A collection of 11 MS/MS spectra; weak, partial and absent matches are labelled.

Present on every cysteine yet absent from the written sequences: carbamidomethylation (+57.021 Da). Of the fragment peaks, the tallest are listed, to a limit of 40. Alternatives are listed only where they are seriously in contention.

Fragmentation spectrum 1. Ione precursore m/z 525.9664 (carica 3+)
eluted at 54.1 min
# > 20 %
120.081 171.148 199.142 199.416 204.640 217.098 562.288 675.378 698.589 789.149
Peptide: VVFSAINAVIQTTGR 60%
Peak annotations:
y5	562.288
y6	675.378
b2	199.142
a2	171.148
imm(F)	120.081

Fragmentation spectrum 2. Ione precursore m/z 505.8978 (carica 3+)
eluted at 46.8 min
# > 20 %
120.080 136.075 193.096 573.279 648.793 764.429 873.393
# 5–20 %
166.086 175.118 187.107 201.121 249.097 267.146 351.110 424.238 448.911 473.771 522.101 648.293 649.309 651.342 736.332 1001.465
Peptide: GYFFQHYPWDR 98%
Peak annotations:
y1	175.118
y4	573.279
y5	736.332
y6	873.393
y7	1001.465
y9^2	648.293
a2	193.096
imm(F)	120.080
imm(Y)	136.075

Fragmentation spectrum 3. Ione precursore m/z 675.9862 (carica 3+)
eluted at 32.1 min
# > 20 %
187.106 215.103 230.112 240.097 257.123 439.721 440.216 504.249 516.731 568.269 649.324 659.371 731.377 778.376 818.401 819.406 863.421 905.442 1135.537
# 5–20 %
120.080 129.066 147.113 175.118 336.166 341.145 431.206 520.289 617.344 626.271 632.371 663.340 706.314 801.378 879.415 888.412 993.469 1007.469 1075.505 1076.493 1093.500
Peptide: TPFDGSTISSGASSNIGGSQR 90%
Peak annotations:
y1	175.118
y5	504.249
y6	617.344
y7	731.377
y8	818.401
y9	905.442
b7	706.314
b10	993.469
b8-H2O	801.378
b9-H2O	888.412
imm(F)	120.080

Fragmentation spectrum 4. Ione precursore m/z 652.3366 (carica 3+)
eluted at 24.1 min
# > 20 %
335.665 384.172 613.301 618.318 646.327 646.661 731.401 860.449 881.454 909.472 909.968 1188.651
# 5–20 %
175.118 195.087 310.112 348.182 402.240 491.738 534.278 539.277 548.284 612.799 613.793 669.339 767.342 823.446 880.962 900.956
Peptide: not identified

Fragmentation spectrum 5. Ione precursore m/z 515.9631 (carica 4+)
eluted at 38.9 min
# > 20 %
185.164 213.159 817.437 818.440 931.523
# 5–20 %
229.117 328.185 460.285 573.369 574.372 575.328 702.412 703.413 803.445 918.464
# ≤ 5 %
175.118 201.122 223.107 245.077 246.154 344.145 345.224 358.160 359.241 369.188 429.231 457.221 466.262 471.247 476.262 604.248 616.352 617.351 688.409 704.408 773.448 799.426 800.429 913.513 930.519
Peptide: no reliable match

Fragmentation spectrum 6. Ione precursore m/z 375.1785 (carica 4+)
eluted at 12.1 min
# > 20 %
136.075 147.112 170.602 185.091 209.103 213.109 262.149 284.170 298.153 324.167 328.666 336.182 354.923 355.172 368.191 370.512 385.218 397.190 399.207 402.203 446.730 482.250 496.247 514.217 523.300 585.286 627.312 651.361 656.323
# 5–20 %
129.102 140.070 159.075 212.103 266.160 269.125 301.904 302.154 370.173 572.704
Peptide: QTM[Oxidation]GTAVHAWHSR 90%
Peak annotations:
y2	262.149
y3	399.207
y4	585.286
y5	656.323
y5^2	328.666
y6^2	397.190
y7^2	446.730
y7^3	298.153
y8^2	482.250
b2-H2O	212.103

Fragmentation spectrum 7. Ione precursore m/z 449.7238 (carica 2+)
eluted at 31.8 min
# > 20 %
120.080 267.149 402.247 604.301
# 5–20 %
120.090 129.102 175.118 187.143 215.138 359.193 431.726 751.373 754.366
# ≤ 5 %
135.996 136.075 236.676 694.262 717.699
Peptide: none found

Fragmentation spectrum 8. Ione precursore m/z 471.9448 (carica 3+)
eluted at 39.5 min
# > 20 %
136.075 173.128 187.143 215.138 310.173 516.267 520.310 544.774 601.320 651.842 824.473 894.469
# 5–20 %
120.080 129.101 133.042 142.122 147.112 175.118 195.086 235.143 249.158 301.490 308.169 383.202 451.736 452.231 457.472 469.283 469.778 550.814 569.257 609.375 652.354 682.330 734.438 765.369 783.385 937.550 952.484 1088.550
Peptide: TLVYISQHAILR 90%
Peak annotations:
y1	175.118
y5	609.375
y7	824.473
y8	937.550
y8^2	469.283
y9^2	550.814
b2	215.138
a2	187.143
imm(Y)	136.075

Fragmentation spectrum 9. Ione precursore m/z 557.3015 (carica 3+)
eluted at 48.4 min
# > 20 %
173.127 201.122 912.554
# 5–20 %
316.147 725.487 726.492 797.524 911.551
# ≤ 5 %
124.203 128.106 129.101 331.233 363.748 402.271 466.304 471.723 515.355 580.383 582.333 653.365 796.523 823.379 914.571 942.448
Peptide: unknown

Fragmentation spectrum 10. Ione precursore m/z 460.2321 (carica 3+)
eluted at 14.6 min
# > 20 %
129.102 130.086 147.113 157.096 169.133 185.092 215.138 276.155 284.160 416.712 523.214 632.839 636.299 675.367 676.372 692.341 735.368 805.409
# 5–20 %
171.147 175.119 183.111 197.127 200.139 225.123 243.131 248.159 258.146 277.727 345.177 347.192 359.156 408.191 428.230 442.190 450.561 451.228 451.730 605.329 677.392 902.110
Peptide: no peptide assigned

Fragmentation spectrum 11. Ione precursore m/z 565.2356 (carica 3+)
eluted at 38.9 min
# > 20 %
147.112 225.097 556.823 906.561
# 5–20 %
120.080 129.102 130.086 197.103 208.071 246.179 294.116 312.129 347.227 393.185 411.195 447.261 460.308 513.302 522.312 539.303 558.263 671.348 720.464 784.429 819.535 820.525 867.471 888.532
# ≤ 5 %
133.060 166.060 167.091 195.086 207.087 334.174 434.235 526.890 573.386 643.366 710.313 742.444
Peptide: no peptide assigned

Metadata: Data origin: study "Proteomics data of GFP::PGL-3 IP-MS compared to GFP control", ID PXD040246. The origin of the sample is Caenorhabditis elegans. The sample: material: embryos; treatment: heat stress (26 °C); extract: GFP-Trap immunoprecipitation. The enzyme used for digestion was trypsin. Instrument used: Orbitrap Exploris 480. Fragmentation used: HCD.